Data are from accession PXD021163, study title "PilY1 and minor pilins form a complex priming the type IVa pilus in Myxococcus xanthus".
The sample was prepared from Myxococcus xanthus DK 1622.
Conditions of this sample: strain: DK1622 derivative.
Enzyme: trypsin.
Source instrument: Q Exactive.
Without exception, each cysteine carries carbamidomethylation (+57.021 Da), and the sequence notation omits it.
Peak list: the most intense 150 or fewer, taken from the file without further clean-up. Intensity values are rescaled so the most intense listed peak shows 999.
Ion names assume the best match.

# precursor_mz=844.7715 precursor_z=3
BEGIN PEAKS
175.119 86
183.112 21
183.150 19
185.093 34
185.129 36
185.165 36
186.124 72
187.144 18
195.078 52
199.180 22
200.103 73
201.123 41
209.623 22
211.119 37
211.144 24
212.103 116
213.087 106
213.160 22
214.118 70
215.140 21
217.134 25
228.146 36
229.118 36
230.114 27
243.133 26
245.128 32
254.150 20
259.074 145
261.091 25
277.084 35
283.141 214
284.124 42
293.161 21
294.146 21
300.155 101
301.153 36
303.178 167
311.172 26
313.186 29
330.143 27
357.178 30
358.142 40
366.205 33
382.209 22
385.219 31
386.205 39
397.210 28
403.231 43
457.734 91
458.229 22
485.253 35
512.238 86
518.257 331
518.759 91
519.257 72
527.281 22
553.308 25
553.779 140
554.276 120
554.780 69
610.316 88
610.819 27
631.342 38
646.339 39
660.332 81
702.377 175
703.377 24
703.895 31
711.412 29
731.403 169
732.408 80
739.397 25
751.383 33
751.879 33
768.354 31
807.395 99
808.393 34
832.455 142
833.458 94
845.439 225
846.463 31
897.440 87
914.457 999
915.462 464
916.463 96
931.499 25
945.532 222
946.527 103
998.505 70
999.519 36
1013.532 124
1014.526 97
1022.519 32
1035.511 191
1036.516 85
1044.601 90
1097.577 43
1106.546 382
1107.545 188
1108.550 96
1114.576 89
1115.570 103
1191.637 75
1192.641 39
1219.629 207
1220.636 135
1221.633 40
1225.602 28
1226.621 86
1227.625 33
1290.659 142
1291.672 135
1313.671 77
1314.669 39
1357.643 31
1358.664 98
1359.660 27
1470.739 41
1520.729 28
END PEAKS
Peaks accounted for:
403.231: y3 +QQK
518.257: y4 +D
631.342: y5 +L
702.377: y6 +A
914.457: y8 +PD
457.734: y8^2
1013.532: y9 +V
1114.576: y10 +T
1313.671: y12 +AQ
228.146: b2 +AR
660.332: b6
807.395: b7 +F
1035.511: b9 +LD
1106.546: b10 +A
553.779: b10^2
1219.629: b11 +I
610.316: b11^2
1290.659: b12 +A
385.219: y3-H2O
386.205: y3-NH3
897.440: y8-NH3
1225.602: y11-NH3
1022.519: y19-NH3^2
211.119: b2-NH3
751.383: b14-H2O^2
1191.637: a11
183.112: internal-TV-H2O
185.093: internal-PD-CO
185.129: internal-AI
200.103: internal-AQ
201.123: internal-TV
212.103: internal-QT-H2O
213.087: internal-PD
217.134: internal-PF-CO
229.118: internal-LD
230.114: internal-QT
245.128: internal-PF
283.141: internal-AQT-H2O
284.124: internal-PDA
300.155: internal-LDA
301.153: internal-AQT
313.186: internal-IAQ
357.178: internal-LDQ
397.210: internal-PDAL
512.238: internal-PDALD
519.257: y4 13C
554.276: b10^2 13C
554.780: b10^2 13C2
610.819: b11^2 13C
703.377: y6 13C
751.879: b14-H2O^2 13C
808.393: b7 13C
915.462: y8 13C
916.463: y8 13C2
1036.516: b9 13C
1107.545: b10 13C
1108.550: b10 13C2
1115.570: y10 13C
1192.641: a11 13C
1220.636: b11 13C
1221.633: b11 13C2
1291.672: b12 13C
1314.669: y12 13C
Suggested sequence: ARPFGMFLDAIAQTVPDALDQQK
P(correct): 99%
Modifications: none; Formula: C113H178N30O34S; Calculated monoisotopic mass: 2531.2842 Da; Mass error: +3.3 ppm; Matched intensity: 67%; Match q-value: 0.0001; From protein: Lipoprotein (MXAN_6381, Q1CYL8); Location: 513-535; Species: Myxococcus xanthus; Precursor neutral mass: 2531.293 Da; Residues whose order the peaks leave open: A1-R2, P3-M6, L8-D9, P16-D17, Q21-K23